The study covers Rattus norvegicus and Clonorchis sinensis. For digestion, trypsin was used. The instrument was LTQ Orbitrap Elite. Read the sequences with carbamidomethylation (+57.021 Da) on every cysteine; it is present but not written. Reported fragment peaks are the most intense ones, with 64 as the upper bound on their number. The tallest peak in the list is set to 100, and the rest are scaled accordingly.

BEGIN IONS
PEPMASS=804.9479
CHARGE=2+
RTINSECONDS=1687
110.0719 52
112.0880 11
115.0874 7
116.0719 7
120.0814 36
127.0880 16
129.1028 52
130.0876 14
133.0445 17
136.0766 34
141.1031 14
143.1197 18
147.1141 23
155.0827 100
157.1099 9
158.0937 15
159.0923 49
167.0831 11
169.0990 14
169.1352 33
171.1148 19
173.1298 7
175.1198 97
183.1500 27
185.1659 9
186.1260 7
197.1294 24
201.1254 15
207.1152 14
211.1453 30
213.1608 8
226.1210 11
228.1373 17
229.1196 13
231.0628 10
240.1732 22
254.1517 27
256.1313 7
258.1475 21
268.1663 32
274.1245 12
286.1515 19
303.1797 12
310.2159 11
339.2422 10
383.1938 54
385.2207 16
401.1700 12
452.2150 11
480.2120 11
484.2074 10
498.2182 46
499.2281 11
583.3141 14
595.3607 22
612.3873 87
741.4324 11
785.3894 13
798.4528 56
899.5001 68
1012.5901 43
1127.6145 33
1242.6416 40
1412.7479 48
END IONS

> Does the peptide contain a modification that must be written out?
No modifications to list.

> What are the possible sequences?
VPGLDDITGEPLVQR
Estimated probability: 99%

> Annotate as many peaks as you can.
175.1198 y1, 612.3873 y5, 899.5001 y8, 798.4528 y7, 383.1938 PGLD internal, 1412.7479 y13, 1012.5901 y9, 1242.6416 y11, 169.1352 a2, 1127.6145 y10, 268.1663 PGL internal, 254.1517 b3, 197.1294 b2, 595.3607 y5-NH3, 286.1515 y2-NH3, 385.2207 y3-NH3, 158.0937 y1-NH3, 303.1797 y2, 401.1700 GLDD internal, 112.0880 immonium R-NH3, 310.2159 PLV internal, 741.4324 y6, 157.1099 y1-H2O

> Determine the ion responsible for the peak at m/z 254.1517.
m/z 254.1517 is identified as b3, representing the first 3 residues (VPG), charge 1+.